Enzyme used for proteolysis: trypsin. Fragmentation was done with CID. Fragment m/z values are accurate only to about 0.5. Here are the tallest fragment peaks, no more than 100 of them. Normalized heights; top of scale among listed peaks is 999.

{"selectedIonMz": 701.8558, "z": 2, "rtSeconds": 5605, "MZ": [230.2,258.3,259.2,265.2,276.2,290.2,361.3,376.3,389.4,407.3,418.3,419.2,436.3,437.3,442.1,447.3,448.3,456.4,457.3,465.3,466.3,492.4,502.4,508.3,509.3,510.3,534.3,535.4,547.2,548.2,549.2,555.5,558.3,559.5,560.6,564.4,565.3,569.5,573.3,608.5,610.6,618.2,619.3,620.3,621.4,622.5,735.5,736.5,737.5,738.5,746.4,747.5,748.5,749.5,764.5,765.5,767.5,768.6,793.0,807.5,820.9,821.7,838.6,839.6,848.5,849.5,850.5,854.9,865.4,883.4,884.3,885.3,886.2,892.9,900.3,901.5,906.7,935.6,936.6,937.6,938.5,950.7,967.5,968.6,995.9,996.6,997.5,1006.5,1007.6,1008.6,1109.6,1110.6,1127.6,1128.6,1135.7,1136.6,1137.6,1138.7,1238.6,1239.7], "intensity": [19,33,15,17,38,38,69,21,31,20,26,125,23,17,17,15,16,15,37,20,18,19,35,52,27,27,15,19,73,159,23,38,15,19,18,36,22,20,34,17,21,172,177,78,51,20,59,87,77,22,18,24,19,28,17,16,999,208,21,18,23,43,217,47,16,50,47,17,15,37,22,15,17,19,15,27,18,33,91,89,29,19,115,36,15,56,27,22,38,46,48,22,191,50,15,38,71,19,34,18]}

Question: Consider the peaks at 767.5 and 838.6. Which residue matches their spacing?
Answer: The spacing of 71.1 matches alanine (A), whose residue mass is 71.0.

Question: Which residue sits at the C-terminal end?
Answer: Residue: lysine (K).

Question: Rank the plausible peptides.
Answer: QFC[Carbamidomethyl]EAPPALIEK, probability 99%

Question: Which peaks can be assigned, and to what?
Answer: [(389.4, "y3+"), (502.4, "y4+"), (573.3, "y5+"), (767.5, "y7+"), (838.6, "y8+"), (967.5, "y9+"), (436.3, "b3+"), (901.5, "b8+"), (749.5, "y7-H2O+"), (418.3, "b3-H2O+"), (419.2, "b3-NH3+"), (547.2, "b4-H2O+"), (548.2, "b4-NH3+"), (618.2, "b5-H2O+"), (619.3, "b5-NH3+"), (883.4, "b8-H2O+"), (996.6, "b9-H2O+"), (1238.6, "b11-H2O+"), (1127.6, "y10+ or b10+"), (549.2, "b4-NH3+ 13C"), (620.3, "b5-NH3+ 13C"), (768.6, "y7+ 13C"), (839.6, "y8+ 13C"), (968.6, "y9+ 13C")]

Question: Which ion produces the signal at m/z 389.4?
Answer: m/z 389.4 is y3+: the last 3 residues (IEK), charge 1+.

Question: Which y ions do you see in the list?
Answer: y3, y4, y5, y7, y8 and y9.

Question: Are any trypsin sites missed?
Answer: Zero.

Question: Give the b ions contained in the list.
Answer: b3 and b8.